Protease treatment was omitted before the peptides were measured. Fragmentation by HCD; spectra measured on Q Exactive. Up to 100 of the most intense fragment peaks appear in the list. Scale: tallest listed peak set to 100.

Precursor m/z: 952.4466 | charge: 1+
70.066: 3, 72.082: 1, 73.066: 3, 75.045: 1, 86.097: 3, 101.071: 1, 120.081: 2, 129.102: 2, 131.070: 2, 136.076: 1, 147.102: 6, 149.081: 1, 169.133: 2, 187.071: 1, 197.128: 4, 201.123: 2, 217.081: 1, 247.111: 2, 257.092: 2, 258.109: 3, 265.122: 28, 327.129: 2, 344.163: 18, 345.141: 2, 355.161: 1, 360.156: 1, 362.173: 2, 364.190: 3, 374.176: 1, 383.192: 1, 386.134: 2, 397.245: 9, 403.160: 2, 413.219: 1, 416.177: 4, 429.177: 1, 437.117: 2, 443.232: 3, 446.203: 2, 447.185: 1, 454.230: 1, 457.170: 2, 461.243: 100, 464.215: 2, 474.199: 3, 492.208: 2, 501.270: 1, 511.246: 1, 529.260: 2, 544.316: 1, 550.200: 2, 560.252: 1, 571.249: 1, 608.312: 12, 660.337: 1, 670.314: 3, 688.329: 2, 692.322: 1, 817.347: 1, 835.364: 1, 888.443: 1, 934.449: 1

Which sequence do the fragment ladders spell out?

The 1+ precursor at m/z 952.4466 corresponds to a neutral mass of 951.439 Da.

From a start of water plus a proton (19.018), the y ions read from the C-terminal end:
y2 265.122: +246.104 = perhaps M(+15.99) + V (order unknown)
y3 364.190: +99.068 = V
y4 461.243: +97.053 = P
y5 608.312: +147.069 = F
MH+ exceeds the last y ion by 344.13, corresponding to a gap of unknown composition

b fragments, read from the N-terminus, starting with one proton (1.007):
b ion 187.071: +186.064 = perhaps W, or A + D, or E + G (order unknown)
b ion 258.109: +71.038 = A
b ion 345.141: +87.032 = S
b ion 492.208: +147.067 = F
b ion 688.329: +196.121 = perhaps P + V (order unknown)
b ion 835.364: +147.035 = M(+15.99)
Step from the final b ion to the whole peptide (MH+ - H2O): 99.07 = V

That gives {186.064}ASFPVM[+15.9949]V; these steps do not settle the rest.

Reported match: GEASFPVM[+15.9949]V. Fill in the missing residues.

The gap of 186.064 is GE, calculated 186.064.
The whole peptide comes to 951.437 Da, against 951.439 measured.

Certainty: confident, 99%
What each peak is: 461.243 = y4, 265.122 = y2, 344.163 = int(PVM[+15.9949]), 608.312 = y5, 397.245 = y4-CH4SO, 197.128 = int(PV), 474.199 = b5-H2O, 443.232 = y4-H2O, 364.190 = y3, 70.066 = Imm-P, 258.109 = b3, 670.314 = b7-H2O, 345.141 = b4, 492.208 = b5, 327.129 = b4-H2O, 688.329 = b7, 201.123 = y2-CH4SO, 464.215 = a5, 169.133 = int(PV-CO), 120.081 = Imm-F, 247.111 = y2-H2O, 544.316 = y5-CH4SO, 888.443 = p-CH4SO, 571.249 = b6-H2O, 660.337 = a7, 72.082 = Imm-V, 187.071 = b2, 835.364 = b8